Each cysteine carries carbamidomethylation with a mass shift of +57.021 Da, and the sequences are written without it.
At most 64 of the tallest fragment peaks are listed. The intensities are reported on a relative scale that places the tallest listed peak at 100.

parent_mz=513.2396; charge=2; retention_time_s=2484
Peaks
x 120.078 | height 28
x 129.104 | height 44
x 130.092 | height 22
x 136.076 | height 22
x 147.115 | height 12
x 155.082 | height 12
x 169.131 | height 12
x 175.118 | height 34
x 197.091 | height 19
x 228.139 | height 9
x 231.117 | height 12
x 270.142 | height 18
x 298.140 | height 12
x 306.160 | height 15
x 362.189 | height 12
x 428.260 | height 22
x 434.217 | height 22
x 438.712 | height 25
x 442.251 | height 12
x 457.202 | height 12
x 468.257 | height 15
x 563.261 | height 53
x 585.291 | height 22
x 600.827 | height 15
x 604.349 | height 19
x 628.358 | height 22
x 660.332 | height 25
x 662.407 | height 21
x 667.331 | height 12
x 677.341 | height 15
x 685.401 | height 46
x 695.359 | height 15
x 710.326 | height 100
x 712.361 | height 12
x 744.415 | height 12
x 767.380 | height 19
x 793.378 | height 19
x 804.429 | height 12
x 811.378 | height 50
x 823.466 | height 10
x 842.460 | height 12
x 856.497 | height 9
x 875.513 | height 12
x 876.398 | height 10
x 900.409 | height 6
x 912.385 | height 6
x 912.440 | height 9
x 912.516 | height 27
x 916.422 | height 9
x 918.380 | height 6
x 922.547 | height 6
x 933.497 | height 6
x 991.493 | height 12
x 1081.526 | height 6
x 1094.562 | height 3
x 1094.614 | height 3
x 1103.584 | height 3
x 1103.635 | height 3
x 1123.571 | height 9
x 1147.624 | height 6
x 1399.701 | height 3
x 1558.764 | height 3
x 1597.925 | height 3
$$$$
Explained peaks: 175.118 y1 +R, 306.160 y2 +M, 434.217 y3 +Q, 563.261 y4 +E, 710.326 y5 +F, 811.378 y6 +T, 912.440 y7 +T, 793.378 y6-H2O, 197.091 b2-H2O, 298.140 b3-H2O, 120.078 F immonium
Best match: (ac)-ATTFEQMR (0.99)
Modified residues: acetylation on the N-terminus
Matched intensity: 34%
Backbone bonds with an ion: 7 of 7
Stretches of unproven order: none

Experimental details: Taxonomy: Cyprinus carpio. Experimental condition: material: skin mucus; treatment: Ichthyophthirius multifiliis exposure by cohabitation; time: 9 days post-exposure; group: exposed 9 days. Proteolytic enzyme: trypsin. Instrument: TripleTOF 5600.